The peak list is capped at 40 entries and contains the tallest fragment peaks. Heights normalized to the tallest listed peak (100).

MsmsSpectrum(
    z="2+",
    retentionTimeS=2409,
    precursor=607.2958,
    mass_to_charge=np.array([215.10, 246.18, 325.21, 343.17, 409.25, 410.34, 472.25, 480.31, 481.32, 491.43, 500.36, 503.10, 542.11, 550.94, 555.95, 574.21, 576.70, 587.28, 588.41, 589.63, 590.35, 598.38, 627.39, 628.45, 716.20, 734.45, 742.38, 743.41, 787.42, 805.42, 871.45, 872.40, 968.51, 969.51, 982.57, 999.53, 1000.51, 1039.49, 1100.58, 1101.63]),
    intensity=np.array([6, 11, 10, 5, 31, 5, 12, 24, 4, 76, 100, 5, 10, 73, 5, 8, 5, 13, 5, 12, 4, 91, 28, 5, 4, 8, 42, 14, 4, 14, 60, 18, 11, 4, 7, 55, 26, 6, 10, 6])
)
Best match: ITQEDFAYAR (confident, 99%)
PTMs: none
Precursor mass error: -0.4 ppm
Bond coverage: 9 of 9
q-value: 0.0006
Protein: Homoserine dehydrogenase (SAMN02745229_03844, A0A1M6F3M6)
Location: 226-235
Taxon: Butyrivibrio fibrisolvens
Precursor neutral mass: 1212.577 Da
Order taken from the database: none
Ion assignments: 215.10 b2; 246.18 y2; 325.21 b3-H2O; 343.17 b3; 409.25 y3; 410.34 y3 M+1; 472.25 b4; 480.31 y4; 481.32 y4 M+1; 491.43 y8-H2O^2+; 500.36 y8^2+; 550.94 y9^2+; 587.28 b5; 588.41 b5 M+1; 598.38 precursor-H2O^2+; 627.39 y5; 628.45 y5 M+1; 734.45 b6; 742.38 y6; 743.41 y6 M+1; 787.42 b7-H2O; 805.42 b7; 871.45 y7; 872.40 y7 M+1; 968.51 b8; 969.51 b8 M+1; 982.57 y8-NH3; 999.53 y8; 1000.51 y8 M+1; 1039.49 b9; 1100.58 y9; 1101.63 y9 M+1

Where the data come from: Conditions of this sample: medium: YCFA medium. The proteins were cleaved with trypsin. Fragmentation mode: CID. Fragments were measured at unit resolution, so match them within 0.5 m/z.